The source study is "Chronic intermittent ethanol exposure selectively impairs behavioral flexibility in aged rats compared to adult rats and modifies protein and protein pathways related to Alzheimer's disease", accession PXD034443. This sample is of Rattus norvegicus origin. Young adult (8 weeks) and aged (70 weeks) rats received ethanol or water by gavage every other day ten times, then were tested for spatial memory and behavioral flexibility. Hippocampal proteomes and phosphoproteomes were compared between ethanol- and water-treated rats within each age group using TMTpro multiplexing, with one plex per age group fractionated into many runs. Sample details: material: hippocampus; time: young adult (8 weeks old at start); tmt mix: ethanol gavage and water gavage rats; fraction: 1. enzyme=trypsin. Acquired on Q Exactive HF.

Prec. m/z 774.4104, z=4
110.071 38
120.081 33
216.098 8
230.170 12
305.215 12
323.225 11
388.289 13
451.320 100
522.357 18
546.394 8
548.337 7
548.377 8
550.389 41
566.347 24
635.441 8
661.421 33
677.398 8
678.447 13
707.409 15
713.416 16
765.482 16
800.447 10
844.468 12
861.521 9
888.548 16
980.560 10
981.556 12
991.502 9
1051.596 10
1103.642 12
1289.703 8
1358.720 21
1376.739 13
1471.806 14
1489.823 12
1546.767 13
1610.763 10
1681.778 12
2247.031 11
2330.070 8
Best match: LK(tmtpro)DLNSQADSLMTSSAFDTSQVK(tmtpro)
P(correct): 0.99
Modified residues: a TMTpro tag on K2 and a TMTpro tag on K23
Molecular formula: C120[13C]14H222N30[15N]4O46S
Precursor mass error: -0.8 ppm
Backbone bonds with an ion: 12 of 22
Measured neutral mass: 3093.612 Da
Residues the ladder does not order: L1-K2, L4-N5, S6-Q7, A8-D9, M12-F17, D18-T19
Annotation: {"y1": 451.320, "y2": 550.389, "y3": 678.447, "y4": 765.482, "y6": 981.556, "b2": 546.394, "b3": 661.421, "b5": 888.548, "b7": 1103.642, "b9": 1289.703, "b10": 1376.739, "b11": 1489.823, "b10-H2O": 1358.720, "b11-H2O": 1471.806, "int SQ": 216.098, "int K(tmtpro)D": 548.337, "immonium F": 120.081, "whole tag": 305.215}